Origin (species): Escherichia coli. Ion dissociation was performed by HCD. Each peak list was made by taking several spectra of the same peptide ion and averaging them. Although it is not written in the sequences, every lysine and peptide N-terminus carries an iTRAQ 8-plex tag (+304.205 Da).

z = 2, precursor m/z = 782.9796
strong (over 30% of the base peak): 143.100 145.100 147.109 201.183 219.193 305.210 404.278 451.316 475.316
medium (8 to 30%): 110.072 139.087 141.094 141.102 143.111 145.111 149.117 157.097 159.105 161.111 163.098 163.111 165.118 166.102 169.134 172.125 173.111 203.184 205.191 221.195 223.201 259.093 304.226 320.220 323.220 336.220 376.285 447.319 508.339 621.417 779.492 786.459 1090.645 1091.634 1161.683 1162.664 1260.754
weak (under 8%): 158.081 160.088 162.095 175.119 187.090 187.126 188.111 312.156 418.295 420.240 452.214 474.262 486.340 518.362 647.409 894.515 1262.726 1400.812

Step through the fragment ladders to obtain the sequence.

Taking the precursor at m/z 782.9796 with its charge of 2+, we get a neutral mass of 1563.945 Da.

In the y series, reading runs from the C-terminus and begins at water plus a proton (19.018):
y1 451.316: +432.298 = K(+304.21)
y2 508.339: +57.023 = G
y3 621.417: +113.078 = L/I
y5 779.492: +158.075 = a gap that may be A + S, or G + T (this step gives no order)
y6 894.515: +115.023 = D
y8 1090.645: +196.130 = a gap that may be P + V (this step gives no order)
y9 1161.683: +71.038 = A
From the last y ion up to MH+: 403.27 = V with the terminal +304.21

b series | from N-terminus | start H+ (1.007):
b1 404.278: +403.271 = V with the terminal +304.21
b2 475.316: +71.038 = A
b ion 786.459: +311.143 = a stretch that the mass alone does not identify

From these steps alone: VA[196.130]D[158.075]LGK. L = Leu or Ile.

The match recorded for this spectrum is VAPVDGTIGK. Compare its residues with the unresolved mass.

PV weighs 196.121, for the gap of 196.130.
GT weighs 158.069, for the gap of 158.075.
The whole peptide comes to 1563.945 Da, against 1563.945 measured.

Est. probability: 0.99
Annotated peaks: [(451.316, "y1"), (508.339, "y2"), (621.417, "y3"), (779.492, "y5"), (894.515, "y6"), (1090.645, "y8"), (1161.683, "y9"), (404.278, "b1"), (475.316, "b2"), (786.459, "b5"), (376.285, "a1"), (447.319, "a2"), (312.156, "PVD internal"), (305.210, "intact tag"), (1091.634, "y8 isotope")]